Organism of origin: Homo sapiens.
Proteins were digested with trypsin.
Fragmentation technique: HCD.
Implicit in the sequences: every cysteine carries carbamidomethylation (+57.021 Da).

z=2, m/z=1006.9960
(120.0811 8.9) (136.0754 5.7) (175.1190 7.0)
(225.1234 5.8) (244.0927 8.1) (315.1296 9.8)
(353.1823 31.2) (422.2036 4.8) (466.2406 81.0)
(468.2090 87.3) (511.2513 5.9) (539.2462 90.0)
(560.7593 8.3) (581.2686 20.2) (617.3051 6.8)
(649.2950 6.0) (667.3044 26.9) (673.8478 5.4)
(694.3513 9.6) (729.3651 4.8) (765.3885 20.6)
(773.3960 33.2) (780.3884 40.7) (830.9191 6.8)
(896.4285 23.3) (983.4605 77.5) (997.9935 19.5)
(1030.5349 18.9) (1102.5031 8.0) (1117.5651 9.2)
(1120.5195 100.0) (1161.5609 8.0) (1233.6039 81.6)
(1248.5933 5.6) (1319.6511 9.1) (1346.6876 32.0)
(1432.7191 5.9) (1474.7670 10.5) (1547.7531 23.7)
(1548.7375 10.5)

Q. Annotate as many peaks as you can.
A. 120.0811 = imm(F), 175.1190 = y(1), 225.1234 = b(2), 244.0927 = int. QD, 315.1296 = int. QDA, 353.1823 = b(3), 466.2406 = y(4), 468.2090 = b(4), 511.2513 = a(5), 539.2462 = b(5), 560.7593 = y(10)^2, 581.2686 = y(5), 617.3051 = y(11)^2, 649.2950 = b(6)-H2O, 667.3044 = b(6), 673.8478 = y(12)^2, 694.3513 = y(6), 729.3651 = y(13)-NH3^2, 765.3885 = y(7), 773.3960 = y(14)^2, 780.3884 = b(7), 896.4285 = y(8), 983.4605 = y(9), 997.9935 = prec-H2O^2, 1030.5349 = b(9), 1102.5031 = y(10)-H2O, 1117.5651 = b(10), 1120.5195 = y(10), 1233.6039 = y(11), 1248.5933 = b(11), 1319.6511 = b(12), 1346.6876 = y(12), 1432.7191 = b(13), 1547.7531 = b(14)

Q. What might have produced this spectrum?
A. [-17.0265]-QLQDAQILHSMAIDSGFR (very strong, 99%)

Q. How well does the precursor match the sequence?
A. Calculation gives m/z 1006.9966, hence an error of -0.6 ppm.

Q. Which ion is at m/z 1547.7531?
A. m/z 1547.7531 corresponds to b(14), i.e. the first 14 residues (QLQDAQILHSMAID), charge 1+.

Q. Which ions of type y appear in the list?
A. y1, y4, y5, y6, y7, y8, y9, y10, y11, y12 and y14.